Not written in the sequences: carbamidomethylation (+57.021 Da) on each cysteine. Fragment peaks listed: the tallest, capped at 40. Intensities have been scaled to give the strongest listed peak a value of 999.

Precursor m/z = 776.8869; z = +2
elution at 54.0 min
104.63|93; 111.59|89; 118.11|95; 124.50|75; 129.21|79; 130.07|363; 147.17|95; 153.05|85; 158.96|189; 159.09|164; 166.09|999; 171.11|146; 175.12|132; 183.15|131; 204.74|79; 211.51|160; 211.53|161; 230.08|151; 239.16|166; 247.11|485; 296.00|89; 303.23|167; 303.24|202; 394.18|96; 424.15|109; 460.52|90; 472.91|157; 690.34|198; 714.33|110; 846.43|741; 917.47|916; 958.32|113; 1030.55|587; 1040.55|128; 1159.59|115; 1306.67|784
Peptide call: VM(ox)FELAGVSEEVAR
Probability: 0.99
Also possible: -
Modifications: oxidation on M2 | Formula: C67H109N17O23S | Calculated monoisotopic mass: 1551.7603 Da | Residues whose order the peaks leave open: V1-M2, G7-V8, S9-A13
Fragment ions: [(917.47, "y9+"), (1306.67, "y12+"), (846.43, "y8+"), (1030.55, "y10+"), (247.11, "b2+"), (690.34, "y6+"), (171.11, "internal VA"), (175.12, "y1+"), (1159.59, "y11+"), (424.15, "internal M(ox)FE"), (394.18, "b3+")]

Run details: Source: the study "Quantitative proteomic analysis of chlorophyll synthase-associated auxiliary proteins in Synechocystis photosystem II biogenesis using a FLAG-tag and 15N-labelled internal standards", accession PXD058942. The sample was prepared from Synechocystis sp. PCC 6803. Sample conditions: strain: FLAG-ChlG/ΔchlG/ΔhliC; genotype: FLAG-tagged ChlG, chlG deletion, hliC knockout; material: thylakoid membranes; treatment: high light (300 µmol photons m-2 s-1); time: 2 h high light; medium: BG11; extract: anti-FLAG pulldown of FLAG-ChlG complexes. Protease: trypsin. Recorded on Q Exactive HF.